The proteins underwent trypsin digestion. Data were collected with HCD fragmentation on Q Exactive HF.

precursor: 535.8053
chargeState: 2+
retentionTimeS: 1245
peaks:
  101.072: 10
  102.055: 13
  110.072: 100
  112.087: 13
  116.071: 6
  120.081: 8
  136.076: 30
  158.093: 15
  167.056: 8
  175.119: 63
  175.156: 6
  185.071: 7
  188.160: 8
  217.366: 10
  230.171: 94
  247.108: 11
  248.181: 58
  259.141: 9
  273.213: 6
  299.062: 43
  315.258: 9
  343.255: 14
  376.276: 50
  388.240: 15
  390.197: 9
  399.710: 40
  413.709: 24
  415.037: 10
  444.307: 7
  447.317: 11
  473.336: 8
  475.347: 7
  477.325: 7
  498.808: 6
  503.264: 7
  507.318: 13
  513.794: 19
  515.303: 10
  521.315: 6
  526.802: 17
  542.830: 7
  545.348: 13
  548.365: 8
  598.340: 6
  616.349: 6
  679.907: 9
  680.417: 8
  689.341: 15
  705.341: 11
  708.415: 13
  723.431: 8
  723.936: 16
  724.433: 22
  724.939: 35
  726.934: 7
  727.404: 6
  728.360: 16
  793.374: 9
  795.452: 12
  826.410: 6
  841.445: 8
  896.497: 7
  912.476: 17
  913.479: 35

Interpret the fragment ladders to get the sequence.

With m/z 535.8053 and charge 2+, the precursor has a neutral mass of 1069.596 Da.

For the b series, read from the N-terminus and start from a proton (1.007):
b1 343.255: +342.248 = L/I with the terminal +229.16
b2 444.307: +101.052 = T
b3 545.348: +101.041 = T
b4 708.415: +163.067 = Y
b5 795.452: +87.037 = S
b6 896.497: +101.045 = T
Gap between the last b ion and the whole peptide (MH+, less water): 156.10 = R

The matching sequence is [+229.1629]-LTTYSTR, which has a calculated mass of 1069.597 Da. The mass differences alone cannot distinguish L from I.

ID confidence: confident, 99%
Annotation: 230.171 (whole tag) | 175.119 (y(1)) | 136.076 (Imm-Y) | 526.802 (precursor-H2O++) | 728.360 (y(6)) | 158.093 (y(1)-NH3) | 343.255 (b(1)) | 112.087 (Imm-R-NH3) | 545.348 (b(3)) | 708.415 (b(4)) | 795.452 (b(5)) | 315.258 (a(1)) | 259.141 (y(2)-NH3) | 680.417 (a(4)) | 896.497 (b(6)) | 444.307 (b(2))